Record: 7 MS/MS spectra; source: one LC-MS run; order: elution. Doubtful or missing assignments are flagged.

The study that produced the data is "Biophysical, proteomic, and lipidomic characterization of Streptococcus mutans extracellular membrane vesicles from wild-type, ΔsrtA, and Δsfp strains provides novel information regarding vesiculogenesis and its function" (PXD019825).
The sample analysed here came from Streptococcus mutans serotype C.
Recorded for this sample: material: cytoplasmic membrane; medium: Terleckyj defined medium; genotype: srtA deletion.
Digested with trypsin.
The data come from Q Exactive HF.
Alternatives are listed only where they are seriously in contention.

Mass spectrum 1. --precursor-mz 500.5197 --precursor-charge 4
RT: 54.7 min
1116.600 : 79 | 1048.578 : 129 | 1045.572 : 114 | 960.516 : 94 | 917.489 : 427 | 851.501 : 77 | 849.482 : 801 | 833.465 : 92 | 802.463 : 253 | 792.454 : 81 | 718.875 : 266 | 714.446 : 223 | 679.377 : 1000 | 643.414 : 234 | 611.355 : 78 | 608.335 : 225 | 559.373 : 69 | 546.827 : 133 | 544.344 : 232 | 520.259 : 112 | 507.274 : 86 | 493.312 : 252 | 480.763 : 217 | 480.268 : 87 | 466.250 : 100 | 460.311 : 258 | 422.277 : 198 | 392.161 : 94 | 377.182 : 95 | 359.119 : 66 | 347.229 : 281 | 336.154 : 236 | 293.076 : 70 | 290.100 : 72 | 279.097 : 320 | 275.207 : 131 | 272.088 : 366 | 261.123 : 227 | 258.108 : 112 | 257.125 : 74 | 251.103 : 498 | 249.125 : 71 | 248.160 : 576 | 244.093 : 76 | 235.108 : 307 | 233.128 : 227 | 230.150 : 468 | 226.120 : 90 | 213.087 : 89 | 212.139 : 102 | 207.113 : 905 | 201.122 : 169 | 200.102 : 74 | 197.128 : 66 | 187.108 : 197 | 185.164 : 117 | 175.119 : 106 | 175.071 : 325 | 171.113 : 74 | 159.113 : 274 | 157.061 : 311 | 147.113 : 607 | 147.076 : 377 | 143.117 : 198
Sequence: VSFTKPYMKN(+0.98)DQVLVTK (confidence 95%)
Ions assigned: 147.11 is y1; 159.11 is a2; 187.11 is b2; 230.15 is y2-H2O; 248.16 is y2; 336.15 is internal SFT; 347.23 is y3; 359.12 is internal N(+0.98)DQ; 392.16 is internal PYM; 460.31 is y4; 520.26 is internal KPYM; 559.37 is y5; 718.88 is y12++; 802.46 is y7; 917.49 is y8; 1045.57 is y9

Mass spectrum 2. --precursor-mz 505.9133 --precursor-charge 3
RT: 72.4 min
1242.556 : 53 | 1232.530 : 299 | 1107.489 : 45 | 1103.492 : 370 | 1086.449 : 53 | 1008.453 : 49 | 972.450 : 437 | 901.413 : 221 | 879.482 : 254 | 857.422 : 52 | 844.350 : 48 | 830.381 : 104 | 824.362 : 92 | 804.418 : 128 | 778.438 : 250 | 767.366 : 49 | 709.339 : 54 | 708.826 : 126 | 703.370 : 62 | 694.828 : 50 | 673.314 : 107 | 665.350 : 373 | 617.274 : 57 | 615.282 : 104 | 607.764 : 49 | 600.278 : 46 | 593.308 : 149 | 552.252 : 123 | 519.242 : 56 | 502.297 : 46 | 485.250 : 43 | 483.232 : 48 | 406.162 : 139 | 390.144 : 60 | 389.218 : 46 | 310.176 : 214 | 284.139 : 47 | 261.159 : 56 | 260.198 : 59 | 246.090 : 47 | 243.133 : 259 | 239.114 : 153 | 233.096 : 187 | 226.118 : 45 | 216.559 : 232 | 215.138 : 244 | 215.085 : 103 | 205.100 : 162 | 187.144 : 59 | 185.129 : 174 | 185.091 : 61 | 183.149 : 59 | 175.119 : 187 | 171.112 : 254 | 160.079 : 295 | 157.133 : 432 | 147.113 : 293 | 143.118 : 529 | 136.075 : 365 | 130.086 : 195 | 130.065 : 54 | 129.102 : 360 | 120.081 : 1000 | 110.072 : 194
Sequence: not identified

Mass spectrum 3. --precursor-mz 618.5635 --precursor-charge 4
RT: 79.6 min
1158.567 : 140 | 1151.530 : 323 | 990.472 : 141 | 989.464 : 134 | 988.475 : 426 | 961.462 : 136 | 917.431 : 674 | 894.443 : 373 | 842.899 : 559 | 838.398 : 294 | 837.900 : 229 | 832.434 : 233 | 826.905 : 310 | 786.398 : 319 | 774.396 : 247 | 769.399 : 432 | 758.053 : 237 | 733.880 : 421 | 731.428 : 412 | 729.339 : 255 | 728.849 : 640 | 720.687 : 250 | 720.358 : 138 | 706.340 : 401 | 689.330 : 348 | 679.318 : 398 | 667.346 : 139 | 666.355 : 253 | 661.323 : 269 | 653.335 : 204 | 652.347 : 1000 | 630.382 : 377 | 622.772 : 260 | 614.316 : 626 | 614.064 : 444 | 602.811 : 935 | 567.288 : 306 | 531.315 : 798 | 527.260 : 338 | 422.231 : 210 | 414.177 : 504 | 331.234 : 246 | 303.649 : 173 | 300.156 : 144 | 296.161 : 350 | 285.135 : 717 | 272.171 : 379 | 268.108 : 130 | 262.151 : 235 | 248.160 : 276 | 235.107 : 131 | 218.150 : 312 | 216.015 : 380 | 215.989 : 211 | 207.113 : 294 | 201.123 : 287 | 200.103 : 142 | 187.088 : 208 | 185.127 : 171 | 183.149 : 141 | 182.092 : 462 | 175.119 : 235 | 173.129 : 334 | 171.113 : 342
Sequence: QALASNVIDAYVSERPEALSSTK plus a sodium ion in place of a proton (+21.982 Da), site not determined (confidence 90%)
Ions assigned: 173.13 is internal LS-CO; 182.09 is b2-H2O; 185.13 is internal AL; 200.10 is b2; 201.12 is internal LS; 207.11 is internal AY-CO; 235.11 is internal AY; 248.16 is y2; 296.16 is b3-NH3; 567.29 is b6-H2O; 602.81 is y11++; 614.06 is precursor-H2O++++; 614.32 is precursor-NH3++++; 652.35 is y12++; 666.36 is b7-H2O; 667.35 is b7-NH3; 720.36 is y20+++; 720.69 is y20+++ isotope; 733.88 is y13++; 758.05 is y21+++; 769.40 is y14++; 832.43 is y8; 837.90 is y15++; 838.40 is y15++ isotope; 894.44 is y16++; 917.43 is b9-NH3; 988.48 is b10-NH3; 1151.53 is b11-NH3

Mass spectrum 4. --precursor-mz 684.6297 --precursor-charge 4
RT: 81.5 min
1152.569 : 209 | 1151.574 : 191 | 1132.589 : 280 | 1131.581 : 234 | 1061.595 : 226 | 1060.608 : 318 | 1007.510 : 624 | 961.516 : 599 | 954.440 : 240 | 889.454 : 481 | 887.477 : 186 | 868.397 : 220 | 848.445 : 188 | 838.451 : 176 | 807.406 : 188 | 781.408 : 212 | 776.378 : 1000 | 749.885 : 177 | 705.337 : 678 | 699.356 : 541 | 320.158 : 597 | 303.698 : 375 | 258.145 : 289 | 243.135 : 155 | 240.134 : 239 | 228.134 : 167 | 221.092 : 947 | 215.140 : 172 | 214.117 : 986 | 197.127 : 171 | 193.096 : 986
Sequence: GYVLETGKIVLSGTGKELLASDEVQK with an M+1 precursor (confidence 90%)
Ions assigned: 193.10 is a2; 221.09 is b2; 228.13 is internal VQ; 243.14 is y4-H2O++; 258.15 is y2-NH3; 320.16 is b3; 705.34 is y6; 776.38 is y7; 781.41 is y15++; 848.45 is b8; 887.48 is y17++; 889.45 is y8; 1060.61 is b10; 1131.58 is y10; 1132.59 is y10 isotope

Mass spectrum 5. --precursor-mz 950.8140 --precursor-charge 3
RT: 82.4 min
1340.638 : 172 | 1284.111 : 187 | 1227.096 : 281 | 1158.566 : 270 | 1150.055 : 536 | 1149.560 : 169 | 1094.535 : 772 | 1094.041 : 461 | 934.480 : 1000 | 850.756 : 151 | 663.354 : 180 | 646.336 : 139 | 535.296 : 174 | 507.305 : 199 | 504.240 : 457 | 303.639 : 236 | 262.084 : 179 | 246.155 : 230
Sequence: AVLNHQ(+0.98)GFDAGPLRLPLVAC(+57.02)TDEEAR (confidence 55%)
Ions assigned: 246.16 is y2; 262.08 is internal C(+57.02)T; 504.24 is y4; 507.31 is a5; 535.30 is b5; 646.34 is b6-H2O; 934.48 is y17++; 1094.04 is y20++; 1094.54 is y20++ isotope; 1149.56 is y21-H2O++; 1150.06 is y21-NH3++; 1158.57 is y21++; 1227.10 is y22++; 1284.11 is y23++; 1340.64 is y24++

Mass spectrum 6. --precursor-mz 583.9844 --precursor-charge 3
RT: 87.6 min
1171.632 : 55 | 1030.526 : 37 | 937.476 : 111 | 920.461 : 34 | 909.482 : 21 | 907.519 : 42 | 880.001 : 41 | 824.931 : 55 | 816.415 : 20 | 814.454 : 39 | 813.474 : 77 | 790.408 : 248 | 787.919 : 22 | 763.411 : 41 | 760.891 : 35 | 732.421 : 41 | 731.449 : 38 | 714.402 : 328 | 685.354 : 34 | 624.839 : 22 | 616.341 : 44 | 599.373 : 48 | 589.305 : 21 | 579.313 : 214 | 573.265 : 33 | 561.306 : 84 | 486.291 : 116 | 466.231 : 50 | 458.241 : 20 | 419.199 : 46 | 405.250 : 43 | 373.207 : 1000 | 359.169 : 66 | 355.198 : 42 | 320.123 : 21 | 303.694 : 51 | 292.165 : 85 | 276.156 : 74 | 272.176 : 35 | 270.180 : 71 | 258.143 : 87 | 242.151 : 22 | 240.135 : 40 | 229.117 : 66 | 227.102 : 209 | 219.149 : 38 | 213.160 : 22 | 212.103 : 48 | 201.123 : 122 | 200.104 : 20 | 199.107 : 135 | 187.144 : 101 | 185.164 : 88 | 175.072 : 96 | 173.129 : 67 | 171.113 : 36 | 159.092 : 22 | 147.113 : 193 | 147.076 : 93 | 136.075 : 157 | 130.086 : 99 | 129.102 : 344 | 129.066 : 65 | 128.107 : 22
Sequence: unidentified

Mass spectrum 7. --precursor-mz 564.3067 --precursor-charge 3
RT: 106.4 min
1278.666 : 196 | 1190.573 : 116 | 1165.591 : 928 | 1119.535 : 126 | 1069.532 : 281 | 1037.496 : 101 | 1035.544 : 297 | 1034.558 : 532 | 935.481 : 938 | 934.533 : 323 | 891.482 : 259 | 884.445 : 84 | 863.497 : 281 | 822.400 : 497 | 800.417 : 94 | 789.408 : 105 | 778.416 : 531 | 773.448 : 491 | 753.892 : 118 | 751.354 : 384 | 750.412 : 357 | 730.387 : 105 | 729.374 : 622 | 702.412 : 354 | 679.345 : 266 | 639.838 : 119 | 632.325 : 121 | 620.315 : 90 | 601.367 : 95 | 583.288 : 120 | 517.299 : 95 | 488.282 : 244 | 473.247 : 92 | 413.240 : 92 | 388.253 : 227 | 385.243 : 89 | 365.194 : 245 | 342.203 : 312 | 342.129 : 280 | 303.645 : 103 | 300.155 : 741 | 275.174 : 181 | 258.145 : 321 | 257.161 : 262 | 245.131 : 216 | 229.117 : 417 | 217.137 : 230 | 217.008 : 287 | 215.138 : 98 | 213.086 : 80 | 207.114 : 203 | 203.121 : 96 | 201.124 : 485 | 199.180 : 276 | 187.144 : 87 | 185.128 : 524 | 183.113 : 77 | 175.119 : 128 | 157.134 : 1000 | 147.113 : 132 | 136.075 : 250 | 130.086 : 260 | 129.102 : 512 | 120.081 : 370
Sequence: unassigned